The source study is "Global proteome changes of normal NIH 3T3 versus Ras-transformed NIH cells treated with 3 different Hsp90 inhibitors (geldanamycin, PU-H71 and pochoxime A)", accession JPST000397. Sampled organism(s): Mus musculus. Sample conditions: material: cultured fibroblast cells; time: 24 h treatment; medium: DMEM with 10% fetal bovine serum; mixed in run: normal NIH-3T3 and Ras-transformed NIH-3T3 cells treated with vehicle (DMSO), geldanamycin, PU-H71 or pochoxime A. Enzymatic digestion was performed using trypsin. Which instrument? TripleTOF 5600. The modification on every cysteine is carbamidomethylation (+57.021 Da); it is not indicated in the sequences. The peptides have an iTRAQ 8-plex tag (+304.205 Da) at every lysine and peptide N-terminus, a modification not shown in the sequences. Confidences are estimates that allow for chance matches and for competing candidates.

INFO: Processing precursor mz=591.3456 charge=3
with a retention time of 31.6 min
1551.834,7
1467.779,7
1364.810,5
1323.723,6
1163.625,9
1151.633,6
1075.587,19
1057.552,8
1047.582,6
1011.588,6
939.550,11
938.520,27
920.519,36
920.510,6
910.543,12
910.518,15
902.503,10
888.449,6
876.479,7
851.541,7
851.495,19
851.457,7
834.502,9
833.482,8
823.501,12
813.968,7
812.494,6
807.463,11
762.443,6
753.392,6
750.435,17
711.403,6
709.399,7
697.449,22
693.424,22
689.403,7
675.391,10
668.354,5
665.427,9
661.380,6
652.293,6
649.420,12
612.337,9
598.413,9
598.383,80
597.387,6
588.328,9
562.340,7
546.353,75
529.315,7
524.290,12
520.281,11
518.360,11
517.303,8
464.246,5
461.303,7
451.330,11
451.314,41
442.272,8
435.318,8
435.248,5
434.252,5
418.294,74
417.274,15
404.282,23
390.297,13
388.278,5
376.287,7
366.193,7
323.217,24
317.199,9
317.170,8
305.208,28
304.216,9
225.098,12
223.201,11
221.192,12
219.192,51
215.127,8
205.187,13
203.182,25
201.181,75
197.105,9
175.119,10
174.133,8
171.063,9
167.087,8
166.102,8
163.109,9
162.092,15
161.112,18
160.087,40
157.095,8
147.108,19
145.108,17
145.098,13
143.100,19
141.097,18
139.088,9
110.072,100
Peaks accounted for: 110.072 is immonium H | 305.208 is cleaved tag | 390.297 is a1 | 418.294 is b1 | 451.314 is y1 | 518.360 is a2 | 529.315 is b2-NH3 | 546.353 is b2 | 598.383 is y2 | 665.427 is a3 | 693.424 is b3 | 697.449 is y3 | 750.435 is b4 | 833.482 is b5-H2O | 834.502 is y4 | 851.495 is b5 | 920.510 is b6-H2O | 938.520 is b6 | 1047.582 is a7 | 1057.552 is b7-H2O | 1075.587 is b7
First choice: LQFGTSHVFK
Match confidence: 99%
Modifications: only the fixed ones
Formula: C69[13C]14H130N20[15N]2O20
Precursor error: -5.2 ppm
Explained intensity: 39%
Cleavages seen: 9 of 9
Residues the ladder does not order: none